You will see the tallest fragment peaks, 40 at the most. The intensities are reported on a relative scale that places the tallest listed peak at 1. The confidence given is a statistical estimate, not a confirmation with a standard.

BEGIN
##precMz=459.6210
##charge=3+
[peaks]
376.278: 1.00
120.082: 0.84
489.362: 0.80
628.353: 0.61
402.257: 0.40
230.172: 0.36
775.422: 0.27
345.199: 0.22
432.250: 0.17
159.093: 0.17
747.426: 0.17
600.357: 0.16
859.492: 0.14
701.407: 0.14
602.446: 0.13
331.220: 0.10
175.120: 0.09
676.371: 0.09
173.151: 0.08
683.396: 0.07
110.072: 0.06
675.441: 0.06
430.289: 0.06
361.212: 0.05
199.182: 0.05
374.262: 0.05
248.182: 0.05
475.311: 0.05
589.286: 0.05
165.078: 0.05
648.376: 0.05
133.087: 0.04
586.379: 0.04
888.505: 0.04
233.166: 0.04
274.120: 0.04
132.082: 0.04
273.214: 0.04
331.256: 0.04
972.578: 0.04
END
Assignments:
m/z 120.082: imm. F
m/z 230.172: tag ion
m/z 331.220: b1
m/z 374.262: a2
m/z 376.278: y1
m/z 402.257: b2
m/z 489.362: y2
m/z 600.357: a4
m/z 602.446: y3
m/z 628.353: b4
m/z 747.426: a5
m/z 775.422: b5
m/z 888.505: b6
Best hit: (tmt)-TAPEFLIK(tmt), probability 99%
PTMs: a TMT 6/10/11-plex tag on the N-terminus and a TMT 6/10/11-plex tag on K8
Chemical formula: C60[13C]8H111N11[15N]2O16
Monoisotopic mass: 1375.8481 Da
Error: -5.0 ppm
Intensity explained: 71%
Backbone bonds with an ion: 6 of 7
Precursor neutral mass: 1375.841 Da
Residues whose order the peaks leave open: P3-E4

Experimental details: Sample: Cupriavidus necator H16. Sample conditions: strain: H16; material: cells. Proteins were digested with trypsin. Instrument: Q Exactive. Fragment m/z values are singly charged equivalents where a charge could be assigned, and as recorded otherwise.